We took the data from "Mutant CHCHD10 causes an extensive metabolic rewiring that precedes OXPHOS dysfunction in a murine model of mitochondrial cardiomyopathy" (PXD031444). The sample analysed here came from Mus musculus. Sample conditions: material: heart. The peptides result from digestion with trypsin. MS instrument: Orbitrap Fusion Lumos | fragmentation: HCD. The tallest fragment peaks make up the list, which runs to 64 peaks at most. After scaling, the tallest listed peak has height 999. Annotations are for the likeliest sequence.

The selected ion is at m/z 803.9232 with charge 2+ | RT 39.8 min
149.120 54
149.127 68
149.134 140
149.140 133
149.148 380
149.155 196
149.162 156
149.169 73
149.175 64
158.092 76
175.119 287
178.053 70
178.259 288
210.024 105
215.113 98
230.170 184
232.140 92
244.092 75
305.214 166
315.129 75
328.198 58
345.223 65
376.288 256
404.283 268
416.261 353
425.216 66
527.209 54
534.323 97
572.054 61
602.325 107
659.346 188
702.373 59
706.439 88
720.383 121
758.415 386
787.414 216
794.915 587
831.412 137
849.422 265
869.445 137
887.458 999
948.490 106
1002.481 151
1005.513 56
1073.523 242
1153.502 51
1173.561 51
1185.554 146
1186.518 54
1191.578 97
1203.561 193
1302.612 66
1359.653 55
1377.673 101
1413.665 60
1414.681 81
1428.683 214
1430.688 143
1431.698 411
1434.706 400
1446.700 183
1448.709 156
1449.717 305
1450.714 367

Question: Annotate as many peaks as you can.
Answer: y1 = 175.119, y2 = 232.140, y3 = 345.223, y4 = 416.261, y6 = 602.325, y7 = 659.346, y8 = 758.415, y9 = 887.458, y10 = 1002.481, y12 = 1203.561, b1 = 404.283, b4 = 720.383, b5 = 849.422, b6 = 948.490, b7 = 1005.513, b9 = 1191.578, y1-NH3 = 158.092, y2-NH3 = 215.113, y3-NH3 = 328.198, y9-H2O = 869.445, y12-H2O = 1185.554, b4-H2O = 702.373, b5-H2O = 831.412, b9-H2O = 1173.561, a1 = 376.288, precursor-H2O^2+ = 794.915, int. GGE = 244.092, int. GGEA = 315.129, whole tag = 305.214

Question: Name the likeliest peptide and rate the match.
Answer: {"[TMTpro]-VNSDEVGGEALGR": "near certain"}

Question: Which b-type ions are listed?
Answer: b1, b4, b5, b6, b7 and b9.

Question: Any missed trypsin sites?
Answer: The peptide contains none.